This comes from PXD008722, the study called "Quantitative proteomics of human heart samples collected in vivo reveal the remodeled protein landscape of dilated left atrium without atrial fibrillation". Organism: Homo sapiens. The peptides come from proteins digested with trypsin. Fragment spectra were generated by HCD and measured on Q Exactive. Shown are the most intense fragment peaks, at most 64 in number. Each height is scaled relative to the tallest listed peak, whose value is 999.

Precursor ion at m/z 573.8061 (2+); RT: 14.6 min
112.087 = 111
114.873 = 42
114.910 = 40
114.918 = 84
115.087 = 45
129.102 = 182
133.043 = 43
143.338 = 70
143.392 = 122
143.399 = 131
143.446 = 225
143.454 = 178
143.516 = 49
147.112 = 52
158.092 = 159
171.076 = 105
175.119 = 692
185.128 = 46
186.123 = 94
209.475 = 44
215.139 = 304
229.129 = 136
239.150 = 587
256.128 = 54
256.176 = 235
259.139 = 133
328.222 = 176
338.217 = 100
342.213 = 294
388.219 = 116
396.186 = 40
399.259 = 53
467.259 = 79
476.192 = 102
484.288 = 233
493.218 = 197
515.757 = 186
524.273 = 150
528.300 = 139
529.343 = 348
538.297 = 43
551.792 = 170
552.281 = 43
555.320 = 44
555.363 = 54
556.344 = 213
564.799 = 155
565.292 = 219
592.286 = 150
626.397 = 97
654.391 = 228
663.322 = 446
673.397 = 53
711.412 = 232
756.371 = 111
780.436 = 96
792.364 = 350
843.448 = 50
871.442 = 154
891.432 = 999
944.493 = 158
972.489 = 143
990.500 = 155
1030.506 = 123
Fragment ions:
ion	m/z
y1	175.119
y4	493.218
y5	592.286
y6	663.322
y7	792.364
y8	891.432
y9++	524.273
b2	256.176
b4	484.288
b5	555.320
b6	654.391
b7	711.412
b8	871.442
b9	972.489
y1-NH3	158.092
y2-NH3	259.139
y4-NH3	476.192
y9-NH3	1030.506
y9-NH3++	515.757
b2-NH3	239.150
b3-NH3	338.217
b4-NH3	467.259
b5-NH3	538.297
a6	626.397
a8	843.448
a9	944.493
parent-H2O++	564.799
parent-NH3++	565.292
immonium R-NH3	112.087
immonium C(cam)	133.043
Proposed peptide: VRVEAVGC[Carbamidomethyl]TR
Conf.: 99%
Modifications: carbamidomethylation on C8 | Molecular formula: C46H83N17O15S | Precursor mass error: +0.1 ppm | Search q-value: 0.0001 | Order not fixed by the main ion series: none